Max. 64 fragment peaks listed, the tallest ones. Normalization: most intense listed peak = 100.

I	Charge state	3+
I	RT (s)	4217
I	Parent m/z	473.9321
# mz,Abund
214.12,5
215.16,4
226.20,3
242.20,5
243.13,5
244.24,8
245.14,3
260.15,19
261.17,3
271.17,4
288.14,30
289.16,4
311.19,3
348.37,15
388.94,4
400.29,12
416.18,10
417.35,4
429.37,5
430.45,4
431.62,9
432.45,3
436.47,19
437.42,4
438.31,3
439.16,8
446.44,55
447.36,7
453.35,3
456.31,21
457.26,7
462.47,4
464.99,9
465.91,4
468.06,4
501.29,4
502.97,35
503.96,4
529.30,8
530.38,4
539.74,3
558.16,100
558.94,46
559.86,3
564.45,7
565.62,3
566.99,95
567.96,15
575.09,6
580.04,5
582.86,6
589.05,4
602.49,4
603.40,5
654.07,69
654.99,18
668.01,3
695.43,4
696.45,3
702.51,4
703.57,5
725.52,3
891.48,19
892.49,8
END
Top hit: LC(+71.04)QIPVHGASVPK
Probability correct: 90%
Formula: C63H106N18O17S
Mass error: +2.9 ppm
Matched intensity: 51%
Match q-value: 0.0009
Protein: Latent-transforming growth factor beta-binding protein 1 (LTBP1, Q14766)
Protein positions: 429-441
Species: Homo sapiens
Labelled peaks: 244.24 y2 | 260.15 a2 | 288.14 b2 | 348.37 y7(2+) | 416.18 b3 | 431.62 b7(2+) | 436.47 y12(3+) | 446.44 y9(2+) | 501.29 y5 | 502.97 y10(2+) | 529.30 b4 | 566.99 y11(2+) | 654.07 y12(2+) | 695.43 y7 | 725.52 b6 | 891.48 y9 | 892.49 y9 iso1

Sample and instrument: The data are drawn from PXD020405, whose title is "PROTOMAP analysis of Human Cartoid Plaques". The sample was sourced from Homo sapiens. Conditions of this sample: material: carotid atherosclerotic plaque tissue; clinical group: carotid atherosclerosis; method: SDS-PAGE in-gel tryptic digest, label-free LC-MS/MS; fraction: gel band 2. The peptides result from digestion with trypsin. Ions fragmented via CID. Fragment tolerance: 0.5 m/z.